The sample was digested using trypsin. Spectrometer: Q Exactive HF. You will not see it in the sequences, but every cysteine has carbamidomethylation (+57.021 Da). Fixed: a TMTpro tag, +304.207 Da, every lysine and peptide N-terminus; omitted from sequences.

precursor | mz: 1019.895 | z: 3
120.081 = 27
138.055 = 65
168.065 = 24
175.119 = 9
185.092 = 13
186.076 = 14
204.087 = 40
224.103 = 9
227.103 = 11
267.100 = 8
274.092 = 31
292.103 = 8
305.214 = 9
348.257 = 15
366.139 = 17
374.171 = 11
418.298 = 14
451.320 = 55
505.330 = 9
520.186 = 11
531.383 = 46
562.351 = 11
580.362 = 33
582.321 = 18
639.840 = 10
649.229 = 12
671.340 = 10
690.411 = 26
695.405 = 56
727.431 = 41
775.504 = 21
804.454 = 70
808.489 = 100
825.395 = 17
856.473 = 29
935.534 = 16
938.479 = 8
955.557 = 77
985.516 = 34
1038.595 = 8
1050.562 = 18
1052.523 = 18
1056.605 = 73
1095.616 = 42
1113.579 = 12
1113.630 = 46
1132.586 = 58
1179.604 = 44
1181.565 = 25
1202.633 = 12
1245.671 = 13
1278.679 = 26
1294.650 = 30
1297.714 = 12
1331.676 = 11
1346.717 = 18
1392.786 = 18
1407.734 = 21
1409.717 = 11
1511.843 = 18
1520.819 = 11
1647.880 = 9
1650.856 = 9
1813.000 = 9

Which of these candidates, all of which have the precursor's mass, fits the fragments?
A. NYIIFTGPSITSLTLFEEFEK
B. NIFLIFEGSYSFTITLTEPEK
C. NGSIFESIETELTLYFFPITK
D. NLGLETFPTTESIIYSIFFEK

A - NYIIFTGPSITSLTLFEEFEK.

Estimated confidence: 99%
Marked peaks: 120.08 (Imm-F), 185.09 (PS internal), 305.21 (intact tag), 451.32 (y1), 562.35 (y2-H2O), 580.36 (y2), 582.32 (b2), 695.41 (b3), 727.43 (y3), 808.49 (b4), 856.47 (y4), 955.56 (b5), 985.52 (y5), 1038.60 (b6-H2O), 1056.61 (b6), 1095.62 (b7-H2O), 1113.63 (b7), 1132.59 (y6), 1245.67 (y7), 1297.71 (b9), 1346.72 (y8), 1392.79 (b10-H2O), 1511.84 (b11), 1647.88 (y11), 1813.00 (b14)